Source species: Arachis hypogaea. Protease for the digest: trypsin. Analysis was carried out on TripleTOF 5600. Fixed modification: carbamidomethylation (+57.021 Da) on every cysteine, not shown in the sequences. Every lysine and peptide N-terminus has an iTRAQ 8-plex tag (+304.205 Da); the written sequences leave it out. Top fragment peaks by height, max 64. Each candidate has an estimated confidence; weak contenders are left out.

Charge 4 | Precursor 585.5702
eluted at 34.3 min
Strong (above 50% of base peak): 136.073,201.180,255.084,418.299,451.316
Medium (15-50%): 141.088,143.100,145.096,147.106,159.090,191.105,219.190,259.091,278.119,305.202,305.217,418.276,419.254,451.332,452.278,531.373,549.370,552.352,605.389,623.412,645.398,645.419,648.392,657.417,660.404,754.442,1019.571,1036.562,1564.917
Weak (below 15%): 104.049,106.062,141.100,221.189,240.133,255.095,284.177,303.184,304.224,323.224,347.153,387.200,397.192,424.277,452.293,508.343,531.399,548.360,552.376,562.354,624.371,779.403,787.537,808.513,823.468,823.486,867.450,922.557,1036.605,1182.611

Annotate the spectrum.
451.32: y1 +K, 552.38: y2 +T, 623.41: y3 +A, 754.44: y4 +M, 418.30: b1 +L, 531.37: b2 +L, 645.42: b3 +N, 1036.56: b6 +YNN, 605.39: y3-H2O, 823.47: y5-H2O, 1182.61: b7-NH3

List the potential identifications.
1) LLNYNNYAEVSMATK - 99%

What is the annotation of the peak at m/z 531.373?
The peak at m/z 531.373 comes from b2, that is, the first 2 residues (LL), charge 1+.

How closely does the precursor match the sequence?
The calculated m/z is 585.5686, so the error is +2.8 ppm.